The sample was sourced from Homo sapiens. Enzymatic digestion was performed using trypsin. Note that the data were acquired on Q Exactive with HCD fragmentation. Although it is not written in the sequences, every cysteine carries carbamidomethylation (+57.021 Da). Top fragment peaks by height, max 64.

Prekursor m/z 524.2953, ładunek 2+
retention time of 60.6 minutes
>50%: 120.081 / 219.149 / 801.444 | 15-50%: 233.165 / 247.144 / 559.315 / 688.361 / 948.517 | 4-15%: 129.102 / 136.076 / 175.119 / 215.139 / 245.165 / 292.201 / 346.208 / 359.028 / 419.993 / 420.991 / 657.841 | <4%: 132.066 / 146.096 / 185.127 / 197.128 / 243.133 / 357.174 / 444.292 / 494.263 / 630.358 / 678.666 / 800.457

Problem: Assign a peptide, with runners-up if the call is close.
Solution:
1. VFLENGQIK (high)

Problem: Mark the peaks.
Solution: 120.081 is F immonium, 129.102 is y1-H2O, 215.139 is int(LE-CO), 219.149 is a2, 243.133 is int(LE), 247.144 is b2, 357.174 is int(LEN), 559.315 is y5, 688.361 is y6, 801.444 is y7, 948.517 is y8

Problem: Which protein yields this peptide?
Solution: FERM and PDZ domain-containing protein 3 (FRMPD3, Q5JV73), residues 151 to 159.

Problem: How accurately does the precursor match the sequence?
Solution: 0.0 ppm, based on a calculated m/z of 524.2953.

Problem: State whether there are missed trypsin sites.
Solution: None.

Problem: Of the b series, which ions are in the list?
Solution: b2.